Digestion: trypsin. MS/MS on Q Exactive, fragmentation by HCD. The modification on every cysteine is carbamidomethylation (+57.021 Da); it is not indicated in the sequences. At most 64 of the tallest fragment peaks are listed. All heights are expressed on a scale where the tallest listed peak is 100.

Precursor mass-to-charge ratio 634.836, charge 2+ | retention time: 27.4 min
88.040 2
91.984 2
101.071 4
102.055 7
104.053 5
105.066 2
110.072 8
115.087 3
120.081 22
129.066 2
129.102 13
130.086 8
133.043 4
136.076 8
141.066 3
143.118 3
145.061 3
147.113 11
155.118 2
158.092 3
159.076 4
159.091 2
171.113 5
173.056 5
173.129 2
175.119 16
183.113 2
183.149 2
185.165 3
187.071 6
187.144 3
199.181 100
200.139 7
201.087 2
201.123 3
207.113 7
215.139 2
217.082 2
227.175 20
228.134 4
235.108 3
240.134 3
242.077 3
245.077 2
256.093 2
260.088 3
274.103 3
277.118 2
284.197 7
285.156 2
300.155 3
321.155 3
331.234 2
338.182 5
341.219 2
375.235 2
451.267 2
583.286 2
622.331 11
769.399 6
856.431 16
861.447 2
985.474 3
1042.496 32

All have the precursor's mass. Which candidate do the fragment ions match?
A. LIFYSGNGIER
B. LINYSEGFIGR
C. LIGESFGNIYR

LIGESFGNIYR, labeled C.

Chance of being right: 99%
Annotated peaks: 102.055 (immonium E) | 120.081 (immonium F) | 136.076 (immonium Y) | 143.118 (internal IG-CO) | 158.092 (y1-NH3) | 159.076 (internal GE-CO) | 171.113 (internal IG) | 175.119 (y1) | 187.071 (internal GE) | 199.181 (a2) | 200.139 (internal NI-CO) | 207.113 (internal SF-CO) | 217.082 (internal ES) | 227.175 (b2) | 228.134 (internal NI) | 235.108 (internal SF) | 256.093 (internal GES-H2O) | 274.103 (internal GES) | 284.197 (b3) | 285.156 (internal GNI) | 300.155 (internal IGE) | 321.155 (y2-NH3) | 338.182 (y2) | 451.267 (y3) | 622.331 (y5) | 769.399 (y6) | 856.431 (y7) | 985.474 (y8) | 1042.496 (y9)